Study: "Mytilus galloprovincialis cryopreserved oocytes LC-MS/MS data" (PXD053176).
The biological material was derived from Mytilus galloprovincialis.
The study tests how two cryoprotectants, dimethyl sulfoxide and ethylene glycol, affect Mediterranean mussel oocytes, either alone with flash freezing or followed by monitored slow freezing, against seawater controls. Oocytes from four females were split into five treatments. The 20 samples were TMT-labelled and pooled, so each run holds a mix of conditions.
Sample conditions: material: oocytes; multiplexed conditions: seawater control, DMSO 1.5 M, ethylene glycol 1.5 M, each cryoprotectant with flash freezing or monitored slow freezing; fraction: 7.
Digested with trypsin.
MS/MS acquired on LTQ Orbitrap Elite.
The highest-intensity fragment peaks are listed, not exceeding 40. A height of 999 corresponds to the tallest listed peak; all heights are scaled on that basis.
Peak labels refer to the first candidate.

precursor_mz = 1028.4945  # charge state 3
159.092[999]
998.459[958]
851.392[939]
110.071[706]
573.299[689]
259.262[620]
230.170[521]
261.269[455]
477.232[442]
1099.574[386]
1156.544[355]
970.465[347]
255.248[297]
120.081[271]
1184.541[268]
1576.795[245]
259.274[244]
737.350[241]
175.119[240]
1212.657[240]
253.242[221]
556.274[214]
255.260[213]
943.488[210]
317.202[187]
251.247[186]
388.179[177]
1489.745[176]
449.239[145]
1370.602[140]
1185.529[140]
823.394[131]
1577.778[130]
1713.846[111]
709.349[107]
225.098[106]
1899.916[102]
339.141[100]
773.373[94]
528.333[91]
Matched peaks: 159.092 (imm W), 998.459 (b6+), 851.392 (b5+), 110.071 (imm H), 573.299 (y5+), 230.170 (cleaved tag), 477.232 (b2+), 1099.574 (y11+), 1156.544 (a7+), 970.465 (a6+), 120.081 (imm F), 1184.541 (b7+), 1576.795 (y15+), 737.350 (b4+), 175.119 (y1+), 1212.657 (y12+), 556.274 (b3-H2O+), 943.488 (y9+), 317.202 (b1+), 388.179 (y3-NH3+), 449.239 (a2+), 1370.602 (b8+), 823.394 (a5+), 1713.846 (y16+), 709.349 (a4+), 225.098 (int HS), 1899.916 (y17+), 339.141 (int HSN), 773.373 (y7+)
Putative peptide: (+229.16)-SC(+57.02)PYNFWWHSNYLGVGLAEPATER (prob. 99%)
Modified residues: a TMT 6/10/11-plex tag on the N-terminus and carbamidomethylation on C2 | Precursor error: +0.6 ppm | Share of listed intensity explained: 78% | Neutral mass: 3082.462 Da